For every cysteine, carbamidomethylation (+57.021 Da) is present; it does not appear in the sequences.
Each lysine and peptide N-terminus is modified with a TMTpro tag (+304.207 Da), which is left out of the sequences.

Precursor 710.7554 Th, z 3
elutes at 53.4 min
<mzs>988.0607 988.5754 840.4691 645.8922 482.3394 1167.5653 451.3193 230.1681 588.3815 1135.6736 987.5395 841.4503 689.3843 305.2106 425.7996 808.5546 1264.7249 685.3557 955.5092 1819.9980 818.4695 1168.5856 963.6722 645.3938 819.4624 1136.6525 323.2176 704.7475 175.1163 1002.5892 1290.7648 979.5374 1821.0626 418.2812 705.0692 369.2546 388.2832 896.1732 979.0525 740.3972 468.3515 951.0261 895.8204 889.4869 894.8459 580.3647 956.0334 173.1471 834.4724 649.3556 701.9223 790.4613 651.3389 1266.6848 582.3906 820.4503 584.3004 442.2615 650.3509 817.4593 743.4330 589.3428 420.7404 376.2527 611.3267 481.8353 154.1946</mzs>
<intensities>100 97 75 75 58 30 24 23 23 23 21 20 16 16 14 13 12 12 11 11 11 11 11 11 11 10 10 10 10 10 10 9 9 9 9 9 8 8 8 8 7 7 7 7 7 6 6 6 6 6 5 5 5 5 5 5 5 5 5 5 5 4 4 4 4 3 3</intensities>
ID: KLLPDDPYEK (99%)
Modifications: only the fixed ones
Monoisotopic mass: 2129.2554 Da
Share of listed intensity explained: 39%
Species: Homo sapiens
Peaks accounted for: y1 451.32 | y2 580.36 | y3 743.43 | y4 840.47 | y4²⁺ 420.74 | y5 955.51 | y7 1167.57 | y7²⁺ 584.30 | b1²⁺ 369.25 | b2²⁺ 425.80 | b3 963.67 | b3²⁺ 482.34 | b5²⁺ 588.38 | b6 1290.76 | b6²⁺ 645.89 | p-H2O³⁺ 704.75 | p-NH3³⁺ 705.07 | whole tag 305.21

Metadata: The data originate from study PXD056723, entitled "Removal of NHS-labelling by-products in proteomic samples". Species in the dataset: Homo sapiens and Bos taurus. Tryptic digests labelled with TMTpro, quenched/treated with Tris, hydroxylamine or methylamine (or methanol, ammonium hydroxide for protein mix, 3 h); channels pooled and phosphopeptides enriched with magnetic Zr IMAC beads; LC-MS/MS on Orbitrap Ascend. Recorded for this sample: strain: Expi293; material: cell line tryptic peptides; treatment: Tris quench. The proteins were cleaved with trypsin. The instrument in this experiment was Orbitrap Ascend; ions were fragmented by HCD.